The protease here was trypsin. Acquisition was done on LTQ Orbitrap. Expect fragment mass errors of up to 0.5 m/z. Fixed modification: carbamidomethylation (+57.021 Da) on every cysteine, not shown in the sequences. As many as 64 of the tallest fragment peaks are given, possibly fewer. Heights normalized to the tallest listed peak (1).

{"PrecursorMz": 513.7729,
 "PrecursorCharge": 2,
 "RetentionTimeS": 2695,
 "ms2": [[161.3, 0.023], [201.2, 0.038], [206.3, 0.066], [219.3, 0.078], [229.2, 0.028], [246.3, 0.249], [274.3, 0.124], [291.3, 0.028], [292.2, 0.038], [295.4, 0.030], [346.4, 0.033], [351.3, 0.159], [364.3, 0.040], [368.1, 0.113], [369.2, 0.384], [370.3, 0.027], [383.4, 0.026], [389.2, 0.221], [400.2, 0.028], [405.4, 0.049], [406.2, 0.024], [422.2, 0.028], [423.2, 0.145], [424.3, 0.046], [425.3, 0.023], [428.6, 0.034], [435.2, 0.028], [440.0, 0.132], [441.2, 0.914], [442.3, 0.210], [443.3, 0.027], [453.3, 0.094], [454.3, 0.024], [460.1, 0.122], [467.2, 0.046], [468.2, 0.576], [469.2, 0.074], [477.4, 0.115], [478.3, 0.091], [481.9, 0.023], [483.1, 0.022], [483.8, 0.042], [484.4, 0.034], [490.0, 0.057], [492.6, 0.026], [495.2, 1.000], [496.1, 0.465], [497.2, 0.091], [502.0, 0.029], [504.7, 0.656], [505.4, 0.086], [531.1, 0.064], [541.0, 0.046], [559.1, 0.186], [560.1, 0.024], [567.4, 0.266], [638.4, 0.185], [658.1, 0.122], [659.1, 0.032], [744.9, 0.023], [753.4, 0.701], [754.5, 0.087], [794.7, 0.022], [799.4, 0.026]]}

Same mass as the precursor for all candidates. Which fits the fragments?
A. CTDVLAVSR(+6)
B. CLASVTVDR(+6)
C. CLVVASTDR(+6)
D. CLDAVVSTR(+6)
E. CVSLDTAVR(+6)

(D)

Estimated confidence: high
Matched peaks: 246.3 a2 | 274.3 b2 | 351.3 y3-H2O | 369.2 y3 | 370.3 y3 isotope | 389.2 b3 | 460.1 b4 | 468.2 y4 | 469.2 y4 isotope | 504.7 precursor-H2O++ | 559.1 b5 | 560.1 b5 isotope | 567.4 y5 | 638.4 y6 | 658.1 b6 | 659.1 b6 isotope | 753.4 y7 | 754.5 y7 isotope